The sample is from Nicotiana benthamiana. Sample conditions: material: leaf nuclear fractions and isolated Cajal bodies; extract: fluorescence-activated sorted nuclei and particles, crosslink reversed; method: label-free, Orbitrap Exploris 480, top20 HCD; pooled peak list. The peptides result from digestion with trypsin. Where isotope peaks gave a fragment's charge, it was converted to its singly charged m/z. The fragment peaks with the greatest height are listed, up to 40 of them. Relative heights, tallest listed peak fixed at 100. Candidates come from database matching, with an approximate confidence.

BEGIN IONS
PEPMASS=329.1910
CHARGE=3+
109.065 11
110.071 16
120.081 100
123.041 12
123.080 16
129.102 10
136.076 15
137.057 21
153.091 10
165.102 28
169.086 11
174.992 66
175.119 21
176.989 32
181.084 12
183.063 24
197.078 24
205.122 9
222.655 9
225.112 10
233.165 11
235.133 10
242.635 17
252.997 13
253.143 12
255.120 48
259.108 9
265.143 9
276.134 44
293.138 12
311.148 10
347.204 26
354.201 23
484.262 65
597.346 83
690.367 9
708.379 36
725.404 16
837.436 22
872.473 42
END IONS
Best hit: IFQIHTAR (almost certain, 99%)
Error: +0.7 ppm
Backbone bonds with an ion: 6 of 7
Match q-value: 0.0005
Residues whose order the peaks leave open: T6-A7
What each peak is:
y1 175.119
y3 347.204
y4 484.262
y4^2+ 242.635
y5 597.346
y6 725.404
y7 872.473
y3-H2O^2+ 165.102
y6-NH3 708.379
y6-H2O^2+ 354.201
a2 233.165
internal FQ 276.134
H immonium 110.071
F immonium 120.081